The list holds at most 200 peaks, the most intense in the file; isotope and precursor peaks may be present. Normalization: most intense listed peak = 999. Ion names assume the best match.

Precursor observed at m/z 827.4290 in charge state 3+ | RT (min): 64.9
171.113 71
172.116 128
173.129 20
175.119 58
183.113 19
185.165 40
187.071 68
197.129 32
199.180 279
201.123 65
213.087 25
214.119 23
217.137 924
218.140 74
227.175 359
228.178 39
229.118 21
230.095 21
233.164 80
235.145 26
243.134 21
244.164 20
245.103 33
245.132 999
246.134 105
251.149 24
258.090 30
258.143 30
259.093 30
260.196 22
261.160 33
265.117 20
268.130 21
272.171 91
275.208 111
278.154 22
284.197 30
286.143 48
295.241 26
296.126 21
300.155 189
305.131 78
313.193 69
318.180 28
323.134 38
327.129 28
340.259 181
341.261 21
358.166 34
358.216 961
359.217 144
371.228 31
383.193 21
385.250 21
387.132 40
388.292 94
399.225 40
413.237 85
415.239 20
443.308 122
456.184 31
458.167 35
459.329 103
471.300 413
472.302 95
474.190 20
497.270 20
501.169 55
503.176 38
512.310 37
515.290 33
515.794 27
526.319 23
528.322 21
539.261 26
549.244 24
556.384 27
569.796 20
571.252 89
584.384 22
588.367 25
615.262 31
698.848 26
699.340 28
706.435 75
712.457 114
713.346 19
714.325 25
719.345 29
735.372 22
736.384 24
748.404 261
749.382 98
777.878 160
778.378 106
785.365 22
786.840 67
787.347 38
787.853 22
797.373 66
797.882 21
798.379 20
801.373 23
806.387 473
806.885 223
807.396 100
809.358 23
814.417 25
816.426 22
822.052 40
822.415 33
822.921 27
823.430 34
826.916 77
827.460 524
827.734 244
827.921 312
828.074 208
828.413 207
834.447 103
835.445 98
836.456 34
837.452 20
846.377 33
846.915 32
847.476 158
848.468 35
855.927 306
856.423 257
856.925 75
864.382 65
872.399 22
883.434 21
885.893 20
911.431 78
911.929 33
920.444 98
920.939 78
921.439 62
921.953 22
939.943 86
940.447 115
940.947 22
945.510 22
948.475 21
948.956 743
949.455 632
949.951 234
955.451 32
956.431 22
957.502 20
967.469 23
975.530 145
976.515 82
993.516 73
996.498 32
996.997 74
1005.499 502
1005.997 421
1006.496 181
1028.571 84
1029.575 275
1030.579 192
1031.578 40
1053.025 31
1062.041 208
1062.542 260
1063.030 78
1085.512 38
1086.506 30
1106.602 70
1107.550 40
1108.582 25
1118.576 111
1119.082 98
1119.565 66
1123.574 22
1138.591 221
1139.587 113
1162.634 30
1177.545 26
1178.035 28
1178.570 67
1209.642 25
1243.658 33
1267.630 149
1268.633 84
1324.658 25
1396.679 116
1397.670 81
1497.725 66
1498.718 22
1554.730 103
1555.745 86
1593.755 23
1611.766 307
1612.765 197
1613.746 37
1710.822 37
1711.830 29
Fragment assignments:
LG internal 171.113
GE internal 187.071
II-CO internal 199.180
EV-CO internal 201.123
VGG internal 214.119
a(2) 217.137
a(2) iso1 218.140
II internal 227.175
II internal iso1 228.178
EV internal 229.118
b(2) 245.132
b(2) iso1 246.134
EE internal 259.093
y(2) 275.208
LLG internal 284.197
LGE internal 300.155
IIL internal 340.259
IIL internal iso1 341.261
b(3) 358.216
b(3) iso1 359.217
y(3) 388.292
LGEV internal 399.225
LLGE internal 413.237
y(7)-H2O 2+ 415.239
a(4) 443.308
y(4) 459.329
b(4) 471.300
b(4) iso1 472.302
y(9) 2+ 569.796
b(5) 584.384
y(5) 588.367
y(11) 2+ 698.848
y(6) 748.404
y(13) 2+ 777.878
y(13) 2+ iso1 778.378
y(14) 2+ 806.387
y(14) 2+ iso1 806.885
y(15)-H2O 2+ 846.915
y(7) 847.476
y(15) 2+ 855.927
y(15) 2+ iso1 856.423
y(15) 2+ iso2 856.925
y(16)-H2O 2+ 911.431
y(16)-H2O 2+ iso1 911.929
y(16) 2+ 920.444
y(16) 2+ iso1 920.939
y(16) 2+ iso2 921.439
y(17)-H2O 2+ 939.943
y(17)-NH3 2+ 940.447
y(17)-NH3 2+ iso1 940.947
y(17) 2+ 948.956
y(17) 2+ iso1 949.455
y(17) 2+ iso2 949.951
y(8) 975.530
y(18)-H2O 2+ 996.498
y(18)-H2O 2+ iso1 996.997
y(18) 2+ 1005.499
y(18) 2+ iso1 1005.997
y(18) 2+ iso2 1006.496
y(19)-H2O 2+ 1053.025
y(19) 2+ 1062.041
y(19) 2+ iso1 1062.542
y(20) 2+ 1118.576
y(20) 2+ iso1 1119.082
y(9) 1138.591
y(9) iso1 1139.587
y(10) 1267.630
y(10) iso1 1268.633
y(11) 1396.679
y(12) 1497.725
y(12) iso1 1498.718
y(14)-H2O 1593.755
y(14) 1611.766
y(14) iso1 1612.765
y(15) 1710.822
y(15) iso1 1711.830
Possible identities:
1. MIILLGEVGGTEEYQVC(+57.02)EALKK: 0.99
Modified residues: carbamidomethylation on C17 | Calculated monoisotopic mass: 2479.2702 Da | Explained intensity: 67% | Bonds covered: 19 of 21

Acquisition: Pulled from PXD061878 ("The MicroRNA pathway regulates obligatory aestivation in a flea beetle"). Species sampled: Psylliodes chrysocephalus. Sample conditions: material: whole body, adult females (pool of 4). The protein sample was treated with trypsin for digestion. For these measurements the instrument was Q Exactive and fragmentation was done by HCD.